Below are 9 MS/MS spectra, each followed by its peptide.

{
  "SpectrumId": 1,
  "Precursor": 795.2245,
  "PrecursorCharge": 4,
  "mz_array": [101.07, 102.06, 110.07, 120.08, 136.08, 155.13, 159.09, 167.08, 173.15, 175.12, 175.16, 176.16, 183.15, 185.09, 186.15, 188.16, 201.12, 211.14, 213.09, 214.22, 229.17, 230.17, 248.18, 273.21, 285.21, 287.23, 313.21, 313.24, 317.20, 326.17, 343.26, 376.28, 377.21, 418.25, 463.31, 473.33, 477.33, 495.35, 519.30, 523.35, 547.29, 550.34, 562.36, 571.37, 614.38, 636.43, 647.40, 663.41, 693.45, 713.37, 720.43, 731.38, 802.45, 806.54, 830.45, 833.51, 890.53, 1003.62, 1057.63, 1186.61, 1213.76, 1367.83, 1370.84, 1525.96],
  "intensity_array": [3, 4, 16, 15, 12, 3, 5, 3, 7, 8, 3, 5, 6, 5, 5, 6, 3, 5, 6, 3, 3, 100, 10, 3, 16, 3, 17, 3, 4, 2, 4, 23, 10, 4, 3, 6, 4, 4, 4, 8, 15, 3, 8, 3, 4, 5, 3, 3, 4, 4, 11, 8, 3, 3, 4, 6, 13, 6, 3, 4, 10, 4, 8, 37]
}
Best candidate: [+229.1629]-STEPSVTPDLLNFK[+229.1629]K[+229.1629]GWLTK[+229.1629]
Reliability: 0.90
Precursor neutral mass: 3176.869 Da
Identified fragments:
m/z 102.06: Imm-E
m/z 120.08: Imm-F
m/z 159.09: Imm-W
m/z 230.17: cleaved tag
m/z 317.20: b1
m/z 376.28: y1
m/z 418.25: b2
m/z 477.33: y2
m/z 519.30: a3
m/z 547.29: b3
m/z 713.37: b5-H2O
m/z 731.38: b5
m/z 802.45: a6
m/z 830.45: b6
m/z 833.51: y5

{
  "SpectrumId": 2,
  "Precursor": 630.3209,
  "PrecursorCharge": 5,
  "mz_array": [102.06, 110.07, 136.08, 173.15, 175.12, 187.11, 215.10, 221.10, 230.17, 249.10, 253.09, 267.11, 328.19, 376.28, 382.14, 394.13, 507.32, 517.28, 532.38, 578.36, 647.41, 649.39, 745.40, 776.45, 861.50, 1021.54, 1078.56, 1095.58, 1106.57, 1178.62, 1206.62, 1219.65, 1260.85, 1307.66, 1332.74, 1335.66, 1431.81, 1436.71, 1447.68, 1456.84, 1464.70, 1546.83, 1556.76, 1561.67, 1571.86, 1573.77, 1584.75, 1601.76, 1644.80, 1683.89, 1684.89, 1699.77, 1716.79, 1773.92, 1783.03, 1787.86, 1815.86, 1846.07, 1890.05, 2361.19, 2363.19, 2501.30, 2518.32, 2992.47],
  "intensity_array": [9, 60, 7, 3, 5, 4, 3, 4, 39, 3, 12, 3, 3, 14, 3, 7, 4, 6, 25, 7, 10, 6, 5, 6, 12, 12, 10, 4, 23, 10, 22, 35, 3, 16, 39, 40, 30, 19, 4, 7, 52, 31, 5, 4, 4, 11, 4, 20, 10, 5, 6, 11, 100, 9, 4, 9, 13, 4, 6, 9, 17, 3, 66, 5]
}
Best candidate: [+229.1629]-NC[+57.0215]K[+229.1629]C[+57.0215]GQEEHDVLLSNEEDRK[+229.1629]
Reliability: 0.99
Precursor neutral mass: 3146.568 Da
Identified fragments:
m/z 102.06: Imm-E
m/z 110.07: Imm-H
m/z 187.11: internal DV-CO
m/z 215.10: internal DV
m/z 230.17: cleaved tag
m/z 249.10: internal EH-H2O
m/z 253.09: internal HD
m/z 267.11: internal EH
m/z 328.19: internal DVL
m/z 376.28: y1
m/z 382.14: internal EHD
m/z 532.38: y2
m/z 647.41: y3
m/z 776.45: y4
m/z 861.50: b3
m/z 1021.54: b4
m/z 1078.56: b5
m/z 1106.57: y7
m/z 1178.62: a6
m/z 1206.62: b6
m/z 1219.65: y8
m/z 1307.66: a7
m/z 1332.74: y9
m/z 1335.66: b7
m/z 1431.81: y10
m/z 1436.71: a8
m/z 1447.68: b8-NH3
m/z 1464.70: b8
m/z 1546.83: y11
m/z 1573.77: a9
m/z 1584.75: b9-NH3
m/z 1601.76: b9
m/z 1683.89: y12
m/z 1684.89: y12 iso1
m/z 1699.77: b10-NH3
m/z 1716.79: b10
m/z 1787.86: a11
m/z 1815.86: b11

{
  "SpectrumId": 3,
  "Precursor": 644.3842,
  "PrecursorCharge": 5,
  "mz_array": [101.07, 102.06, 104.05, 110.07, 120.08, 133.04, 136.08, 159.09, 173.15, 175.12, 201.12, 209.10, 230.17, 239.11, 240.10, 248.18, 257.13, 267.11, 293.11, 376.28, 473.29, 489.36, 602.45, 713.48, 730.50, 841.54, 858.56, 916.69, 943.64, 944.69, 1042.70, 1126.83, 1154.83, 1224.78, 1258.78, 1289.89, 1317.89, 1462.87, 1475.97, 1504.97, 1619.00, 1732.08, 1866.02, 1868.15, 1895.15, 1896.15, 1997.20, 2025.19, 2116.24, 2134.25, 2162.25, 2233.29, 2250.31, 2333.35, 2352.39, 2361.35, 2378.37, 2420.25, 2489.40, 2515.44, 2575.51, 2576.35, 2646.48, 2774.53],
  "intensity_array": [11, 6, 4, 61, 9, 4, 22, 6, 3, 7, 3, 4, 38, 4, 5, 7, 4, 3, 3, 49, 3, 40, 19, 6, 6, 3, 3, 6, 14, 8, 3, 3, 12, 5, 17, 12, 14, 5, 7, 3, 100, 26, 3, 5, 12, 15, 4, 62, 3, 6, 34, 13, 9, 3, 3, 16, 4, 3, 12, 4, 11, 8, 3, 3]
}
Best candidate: [+229.1629]-K[+229.1629]K[+229.1629]PLYWDLYEHAQQQLLK[+229.1629]
Reliability: 0.99
Precursor neutral mass: 3216.885 Da
Identified fragments:
m/z 101.07: Imm-Q
m/z 102.06: Imm-E
m/z 110.07: Imm-H
m/z 136.08: Imm-Y
m/z 159.09: Imm-W
m/z 209.10: internal HA
m/z 230.17: cleaved tag
m/z 239.11: internal EH-CO
m/z 257.13: internal QQ
m/z 267.11: internal EH
m/z 293.11: internal YE
m/z 376.28: y1
m/z 489.36: y2
m/z 602.45: y3
m/z 713.48: y4-NH3
m/z 730.50: y4
m/z 841.54: y5-NH3
m/z 858.56: y5
m/z 916.69: a2
m/z 944.69: b2
m/z 1126.83: a4
m/z 1154.83: b4
m/z 1289.89: a5
m/z 1317.89: b5
m/z 1619.00: b7
m/z 1732.08: b8
m/z 1895.15: b9
m/z 1896.15: b9 iso1

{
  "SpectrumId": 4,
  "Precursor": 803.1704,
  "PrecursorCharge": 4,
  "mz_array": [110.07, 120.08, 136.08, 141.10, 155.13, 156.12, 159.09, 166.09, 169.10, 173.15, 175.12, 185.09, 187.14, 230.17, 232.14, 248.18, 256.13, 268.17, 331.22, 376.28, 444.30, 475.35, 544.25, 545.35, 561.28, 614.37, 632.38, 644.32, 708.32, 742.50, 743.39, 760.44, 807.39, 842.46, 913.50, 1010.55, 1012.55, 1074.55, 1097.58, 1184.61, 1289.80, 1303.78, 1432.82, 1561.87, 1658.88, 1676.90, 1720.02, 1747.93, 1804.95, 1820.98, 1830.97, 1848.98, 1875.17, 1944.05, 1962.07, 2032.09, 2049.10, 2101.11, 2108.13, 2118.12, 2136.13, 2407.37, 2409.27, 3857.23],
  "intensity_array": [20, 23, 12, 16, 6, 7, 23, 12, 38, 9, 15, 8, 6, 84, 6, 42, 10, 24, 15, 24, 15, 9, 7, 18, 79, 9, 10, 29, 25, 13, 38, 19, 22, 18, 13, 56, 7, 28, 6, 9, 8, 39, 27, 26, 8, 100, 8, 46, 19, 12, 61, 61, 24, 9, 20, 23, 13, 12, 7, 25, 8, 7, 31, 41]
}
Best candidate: [+229.1629]-TITSQWK[+229.1629]EEDATLSSPAVVM[+15.9949]PTMGR
Reliability: 0.99
Precursor neutral mass: 3208.652 Da
Identified fragments:
m/z 141.10: internal PA-CO
m/z 159.09: Imm-W
m/z 169.10: internal PA
m/z 175.12: y1
m/z 185.09: internal SP
m/z 230.17: cleaved tag
m/z 232.14: y2
m/z 256.13: internal SPA
m/z 268.17: internal PAV
m/z 331.22: b1
m/z 444.30: b2
m/z 544.25: y5-NH3
m/z 545.35: b3
m/z 561.28: y5
m/z 614.37: b4-H2O
m/z 632.38: b4
m/z 644.32: y6-CH4SO
m/z 708.32: y6
m/z 743.39: y7-CH4SO
m/z 760.44: b5
m/z 807.39: y7
m/z 842.46: y8-CH4SO
m/z 913.50: y9-CH4SO
m/z 1010.55: y10-CH4SO
m/z 1074.55: y10
m/z 1097.58: y11-CH4SO
m/z 1184.61: y12-CH4SO
m/z 1303.78: b7
m/z 1432.82: b8
m/z 1561.87: b9
m/z 1658.88: b10-H2O
m/z 1676.90: b10
m/z 1747.93: b11
m/z 1820.98: a12
m/z 1830.97: b12-H2O
m/z 1848.98: b12
m/z 1944.05: b13-H2O
m/z 1962.07: b13
m/z 2049.10: b14
m/z 2108.13: a15
m/z 2118.12: b15-H2O
m/z 2136.13: b15

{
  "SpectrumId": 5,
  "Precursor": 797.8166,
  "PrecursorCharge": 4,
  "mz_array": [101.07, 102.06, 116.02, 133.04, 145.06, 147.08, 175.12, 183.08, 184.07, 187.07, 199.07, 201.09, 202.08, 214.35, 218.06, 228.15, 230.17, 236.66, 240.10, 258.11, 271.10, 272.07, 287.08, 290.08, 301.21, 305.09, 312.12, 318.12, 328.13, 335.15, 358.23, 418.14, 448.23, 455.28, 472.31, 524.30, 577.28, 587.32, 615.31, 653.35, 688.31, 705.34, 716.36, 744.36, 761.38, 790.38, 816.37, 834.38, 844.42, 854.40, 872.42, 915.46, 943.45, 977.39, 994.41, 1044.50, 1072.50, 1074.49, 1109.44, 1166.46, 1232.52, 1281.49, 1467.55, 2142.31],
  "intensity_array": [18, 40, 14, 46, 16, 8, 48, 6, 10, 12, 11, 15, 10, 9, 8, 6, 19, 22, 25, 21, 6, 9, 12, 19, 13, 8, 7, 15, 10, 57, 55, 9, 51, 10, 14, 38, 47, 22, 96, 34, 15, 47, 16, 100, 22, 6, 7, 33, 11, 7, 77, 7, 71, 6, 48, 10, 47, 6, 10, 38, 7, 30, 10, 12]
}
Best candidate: [+229.1629]-AGPC[+57.0215]EQAEC[+57.0215]GSGGSGSGEDGDC[+57.0215]EQELC[+57.0215]R
Reliability: 0.99
Precursor neutral mass: 3187.237 Da
Identified fragments:
m/z 101.07: Imm-Q
m/z 102.06: Imm-E
m/z 133.04: Imm-C(cam)
m/z 145.06: internal GS
m/z 175.12: y1
m/z 183.08: internal AE-H2O
m/z 184.07: internal GSG-H2O
m/z 187.07: internal GE
m/z 201.09: internal AE
m/z 202.08: internal GSG
m/z 218.06: internal C[+57.0215]G
m/z 230.17: cleaved tag
m/z 240.10: internal EQ-H2O
m/z 258.11: internal EQ
m/z 272.07: internal C[+57.0215]E-H2O
m/z 287.08: internal C[+57.0215]GS-H2O
m/z 290.08: internal C[+57.0215]E
m/z 301.21: b1
m/z 305.09: internal C[+57.0215]GS
m/z 318.12: y2-NH3
m/z 335.15: y2
m/z 358.23: b2
m/z 418.14: internal C[+57.0215]EQ
m/z 448.23: y3
m/z 455.28: b3
m/z 577.28: y4
m/z 587.32: a4
m/z 615.31: b4
m/z 688.31: y5-NH3
m/z 705.34: y5
m/z 716.36: a5
m/z 744.36: b5
m/z 816.37: y6-H2O
m/z 834.38: y6
m/z 844.42: a6
m/z 854.40: b6-H2O
m/z 872.42: b6
m/z 915.46: a7
m/z 943.45: b7
m/z 977.39: y7-NH3
m/z 994.41: y7
m/z 1044.50: a8
m/z 1072.50: b8
m/z 1109.44: y8
m/z 1166.46: y9
m/z 1232.52: b9
m/z 1281.49: y10
m/z 1467.55: y12

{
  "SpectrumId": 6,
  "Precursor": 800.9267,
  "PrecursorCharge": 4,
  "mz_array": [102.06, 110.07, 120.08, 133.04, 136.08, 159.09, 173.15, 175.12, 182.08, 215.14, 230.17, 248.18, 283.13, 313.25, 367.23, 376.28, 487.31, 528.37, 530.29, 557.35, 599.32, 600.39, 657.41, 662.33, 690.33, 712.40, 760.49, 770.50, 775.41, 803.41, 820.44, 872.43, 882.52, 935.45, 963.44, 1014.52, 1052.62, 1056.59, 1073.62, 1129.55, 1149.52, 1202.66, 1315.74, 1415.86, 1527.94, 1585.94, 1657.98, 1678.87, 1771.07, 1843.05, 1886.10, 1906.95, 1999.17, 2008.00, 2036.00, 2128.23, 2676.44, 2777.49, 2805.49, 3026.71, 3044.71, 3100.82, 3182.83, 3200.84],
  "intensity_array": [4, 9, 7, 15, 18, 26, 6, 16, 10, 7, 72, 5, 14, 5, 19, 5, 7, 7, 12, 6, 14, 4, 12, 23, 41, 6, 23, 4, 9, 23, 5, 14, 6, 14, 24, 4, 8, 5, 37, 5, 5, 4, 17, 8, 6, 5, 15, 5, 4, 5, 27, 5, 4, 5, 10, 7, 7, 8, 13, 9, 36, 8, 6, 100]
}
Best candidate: [+229.1629]-HYC[+57.0215]LC[+57.0215]WATK[+229.1629]GGNELGLK[+229.1629]EITY
Reliability: 0.99
Precursor neutral mass: 3199.678 Da
Identified fragments:
m/z 102.06: Imm-E
m/z 110.07: Imm-H
m/z 133.04: Imm-C(cam)
m/z 136.08: Imm-Y
m/z 159.09: Imm-W
m/z 182.08: y1
m/z 230.17: cleaved tag
m/z 283.13: y2
m/z 367.23: b1
m/z 528.37: internal GLK[+229.1629]
m/z 530.29: b2
m/z 600.39: internal LK[+229.1629]E
m/z 657.41: internal GLK[+229.1629]E
m/z 662.33: a3
m/z 690.33: b3
m/z 775.41: a4
m/z 803.41: b4
m/z 882.52: y5
m/z 935.45: a5
m/z 963.44: b5
m/z 1052.62: y7
m/z 1149.52: b6
m/z 1678.87: b9
m/z 1906.95: b12
m/z 2008.00: a13
m/z 2036.00: b13
m/z 2676.44: b17
m/z 2777.49: a18
m/z 2805.49: b18

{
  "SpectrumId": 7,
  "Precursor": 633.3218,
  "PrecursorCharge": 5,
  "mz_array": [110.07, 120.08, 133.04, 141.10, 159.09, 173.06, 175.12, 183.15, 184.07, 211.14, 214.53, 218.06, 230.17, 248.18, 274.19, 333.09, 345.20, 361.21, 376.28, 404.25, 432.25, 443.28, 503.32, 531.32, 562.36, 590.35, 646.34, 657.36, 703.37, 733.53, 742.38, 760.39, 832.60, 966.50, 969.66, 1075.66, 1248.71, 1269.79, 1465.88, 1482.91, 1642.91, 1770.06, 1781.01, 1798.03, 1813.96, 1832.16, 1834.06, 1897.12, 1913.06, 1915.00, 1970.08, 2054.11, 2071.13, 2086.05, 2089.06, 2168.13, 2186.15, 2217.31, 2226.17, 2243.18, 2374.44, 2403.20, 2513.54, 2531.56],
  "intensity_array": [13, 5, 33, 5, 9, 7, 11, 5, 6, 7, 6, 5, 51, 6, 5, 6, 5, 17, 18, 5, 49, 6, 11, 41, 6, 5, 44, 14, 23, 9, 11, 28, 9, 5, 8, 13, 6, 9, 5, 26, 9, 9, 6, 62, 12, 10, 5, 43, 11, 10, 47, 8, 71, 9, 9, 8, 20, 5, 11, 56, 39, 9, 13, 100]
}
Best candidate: [+229.1629]-MAVDGGC[+57.0215]GDTGDWEGRWNHVK[+229.1629]K[+229.1629]
Reliability: 0.99
Precursor neutral mass: 3161.573 Da
Identified fragments:
m/z 110.07: Imm-H
m/z 133.04: Imm-C(cam)
m/z 159.09: Imm-W
m/z 173.06: internal DG
m/z 218.06: internal GC[+57.0215]
m/z 230.17: cleaved tag
m/z 333.09: internal C[+57.0215]GD
m/z 361.21: b1
m/z 376.28: y1
m/z 404.25: a2
m/z 432.25: b2
m/z 503.32: a3
m/z 531.32: b3
m/z 646.34: b4
m/z 657.36: y12^3+
m/z 703.37: b5
m/z 733.53: y2
m/z 742.38: b6-H2O
m/z 760.39: b6
m/z 832.60: y3
m/z 969.66: y4
m/z 1269.79: y6
m/z 1465.88: y8-NH3
m/z 1482.91: y8
m/z 1781.01: y10-NH3
m/z 1798.03: y10
m/z 1913.06: y11
m/z 1970.08: y12
m/z 2054.11: y13-NH3
m/z 2071.13: y13
m/z 2168.13: y14-H2O
m/z 2186.15: y14
m/z 2226.17: y15-NH3
m/z 2243.18: y15
m/z 2403.20: y16

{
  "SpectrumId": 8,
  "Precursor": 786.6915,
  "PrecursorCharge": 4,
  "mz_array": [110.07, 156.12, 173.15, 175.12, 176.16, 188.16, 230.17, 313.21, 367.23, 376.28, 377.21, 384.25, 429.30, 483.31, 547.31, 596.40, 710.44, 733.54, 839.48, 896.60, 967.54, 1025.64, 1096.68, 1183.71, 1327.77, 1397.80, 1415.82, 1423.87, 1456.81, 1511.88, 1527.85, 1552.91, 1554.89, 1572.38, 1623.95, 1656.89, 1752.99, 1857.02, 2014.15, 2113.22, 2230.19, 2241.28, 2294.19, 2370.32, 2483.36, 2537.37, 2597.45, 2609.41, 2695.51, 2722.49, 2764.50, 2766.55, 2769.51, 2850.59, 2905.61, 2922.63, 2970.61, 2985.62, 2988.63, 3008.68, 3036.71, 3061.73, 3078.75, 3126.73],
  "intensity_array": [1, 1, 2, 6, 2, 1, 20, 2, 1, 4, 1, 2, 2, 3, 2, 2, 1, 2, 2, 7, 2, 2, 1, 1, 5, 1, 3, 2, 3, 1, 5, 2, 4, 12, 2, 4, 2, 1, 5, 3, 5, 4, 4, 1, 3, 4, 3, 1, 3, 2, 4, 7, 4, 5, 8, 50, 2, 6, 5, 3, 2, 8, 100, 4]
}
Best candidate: [+229.1629]-M[+15.9949]AVLNEQVK[+229.1629]EAEGSSAEYK[+229.1629]K[+229.1629]
Reliability: 0.90
Precursor neutral mass: 3142.737 Da
Identified fragments:
m/z 230.17: cleaved tag
m/z 376.28: y1
m/z 377.21: b1
m/z 384.25: b2-CH4SO
m/z 483.31: b3-CH4SO
m/z 547.31: b3
m/z 596.40: b4-CH4SO
m/z 710.44: b5-CH4SO
m/z 733.54: y2
m/z 839.48: b6-CH4SO
m/z 896.60: y3
m/z 967.54: b7-CH4SO
m/z 1025.64: y4
m/z 1096.68: y5
m/z 1183.71: y6
m/z 1327.77: y8
m/z 1423.87: b9-CH4SO
m/z 1456.81: y9
m/z 1527.85: y10
m/z 1552.91: b10-CH4SO
m/z 1572.38: precursor^2+
m/z 1623.95: b11-CH4SO
m/z 1656.89: y11
m/z 1752.99: b12-CH4SO
m/z 2014.15: y12
m/z 2113.22: y13
m/z 2241.28: y14
m/z 2370.32: y15
m/z 2597.45: y17

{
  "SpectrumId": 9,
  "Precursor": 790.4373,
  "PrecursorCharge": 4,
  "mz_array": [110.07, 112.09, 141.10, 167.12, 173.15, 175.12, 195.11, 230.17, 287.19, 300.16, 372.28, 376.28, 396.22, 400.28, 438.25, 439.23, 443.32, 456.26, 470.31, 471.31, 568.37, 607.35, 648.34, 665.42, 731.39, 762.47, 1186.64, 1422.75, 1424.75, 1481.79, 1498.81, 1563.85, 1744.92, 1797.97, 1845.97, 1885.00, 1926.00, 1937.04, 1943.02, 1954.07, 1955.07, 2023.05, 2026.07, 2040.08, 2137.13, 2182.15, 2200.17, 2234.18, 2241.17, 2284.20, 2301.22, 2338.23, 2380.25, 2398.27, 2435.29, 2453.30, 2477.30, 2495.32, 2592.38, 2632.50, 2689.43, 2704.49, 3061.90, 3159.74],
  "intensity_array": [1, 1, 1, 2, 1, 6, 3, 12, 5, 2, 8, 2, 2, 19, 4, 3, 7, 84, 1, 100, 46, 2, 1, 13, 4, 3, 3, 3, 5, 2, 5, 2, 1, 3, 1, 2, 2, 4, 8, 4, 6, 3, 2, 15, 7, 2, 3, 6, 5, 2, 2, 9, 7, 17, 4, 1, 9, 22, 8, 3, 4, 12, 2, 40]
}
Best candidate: [+229.1629]-GLAPPPPTSASPSLLSNRPPPPARDPPSR
Reliability: 0.90
Precursor neutral mass: 3157.720 Da
Identified fragments:
m/z 112.09: Imm-R-NH3
m/z 167.12: internal PP-CO
m/z 175.12: y1
m/z 195.11: internal PP
m/z 230.17: cleaved tag
m/z 287.19: b1
m/z 372.28: a2
m/z 400.28: b2
m/z 438.25: y4-H2O
m/z 439.23: y4-NH3
m/z 443.32: a3
m/z 456.26: y4
m/z 471.31: b3
m/z 568.37: b4
m/z 665.42: b5
m/z 762.47: b6
m/z 1186.64: y11
m/z 1937.04: y18-NH3
m/z 1954.07: y18
m/z 1955.07: y18 iso1
m/z 2182.15: y21-NH3
m/z 2380.25: y23-NH3
m/z 2477.30: y24-NH3

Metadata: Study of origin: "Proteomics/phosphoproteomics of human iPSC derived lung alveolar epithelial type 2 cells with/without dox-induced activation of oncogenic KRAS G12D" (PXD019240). Organism: Homo sapiens. Proteolytic enzyme: trypsin. These spectra were measured on Q Exactive HF-X. Processing: isotope clusters collapsed and converted to charge 1; other peaks left as measured.